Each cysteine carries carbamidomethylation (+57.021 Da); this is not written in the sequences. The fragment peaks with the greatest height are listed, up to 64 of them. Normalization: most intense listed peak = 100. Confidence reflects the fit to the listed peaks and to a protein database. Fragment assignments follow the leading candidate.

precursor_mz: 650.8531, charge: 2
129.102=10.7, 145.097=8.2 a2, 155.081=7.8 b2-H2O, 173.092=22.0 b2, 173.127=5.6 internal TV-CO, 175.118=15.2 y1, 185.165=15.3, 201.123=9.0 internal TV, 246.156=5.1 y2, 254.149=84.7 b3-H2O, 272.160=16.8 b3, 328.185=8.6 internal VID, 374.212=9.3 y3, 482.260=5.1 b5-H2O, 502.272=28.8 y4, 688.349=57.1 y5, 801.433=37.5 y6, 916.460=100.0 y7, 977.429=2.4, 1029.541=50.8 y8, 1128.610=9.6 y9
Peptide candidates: {"ATVIDLWQQAR": "very strong, 99%"}
Molecular formula: C58H93N17O17
Bonds covered: 9 of 10
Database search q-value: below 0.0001
Order taken from the database: A1-T2

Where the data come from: The biological source of the sample is Pseudomonas putida KT2440. The study asks how loss of the tRNA pseudouridine synthases TruA or RluA changes the proteome of Pseudomonas putida, in relation to an elevated mutation frequency. Wild-type, truA deletion and rluA deletion strains were grown in three independent cultures each to mid-log phase and compared by label-free whole-cell proteomics. Recorded for this sample: strain: PaW85 (KT2440 isogenic); material: whole cells; genotype: truA deletion; medium: M9 glucose + casamino acids; time: mid-log phase. Digestion enzyme: trypsin. Acquisition was done on LTQ Orbitrap XL.